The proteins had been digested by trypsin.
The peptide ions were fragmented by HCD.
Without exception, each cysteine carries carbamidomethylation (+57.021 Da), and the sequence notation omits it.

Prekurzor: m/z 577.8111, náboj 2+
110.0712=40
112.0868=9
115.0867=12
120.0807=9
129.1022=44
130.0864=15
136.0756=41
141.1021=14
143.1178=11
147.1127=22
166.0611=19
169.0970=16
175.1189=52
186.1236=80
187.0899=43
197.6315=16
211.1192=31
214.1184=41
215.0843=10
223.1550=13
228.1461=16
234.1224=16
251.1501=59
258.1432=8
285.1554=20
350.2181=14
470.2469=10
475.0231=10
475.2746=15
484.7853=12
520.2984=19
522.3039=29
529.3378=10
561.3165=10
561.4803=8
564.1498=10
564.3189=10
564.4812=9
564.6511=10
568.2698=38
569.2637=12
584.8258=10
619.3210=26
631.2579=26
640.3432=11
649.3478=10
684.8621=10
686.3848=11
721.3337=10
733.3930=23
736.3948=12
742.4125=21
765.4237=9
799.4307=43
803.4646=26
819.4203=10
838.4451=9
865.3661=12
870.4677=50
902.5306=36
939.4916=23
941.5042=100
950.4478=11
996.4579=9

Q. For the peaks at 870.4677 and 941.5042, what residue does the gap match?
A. They sit 71.0365 apart, and that matches alanine (A) (residue mass 71.0371).

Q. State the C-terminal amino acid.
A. Arginine (R)

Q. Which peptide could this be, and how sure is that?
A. NVAAGPLVEER
Posterior probability: 0.99

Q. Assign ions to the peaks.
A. 175.12 y1; 742.41 y6; 799.43 y7; 870.47 y8; 941.50 y9; 214.12 b2; 285.16 b3; 186.12 a2; 112.09 imm R-NH3

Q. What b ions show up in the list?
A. b2 and b3.

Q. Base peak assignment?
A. For m/z 941.5042, the assignment is y9: the last 9 residues (AAGPLVEER), charge 1+.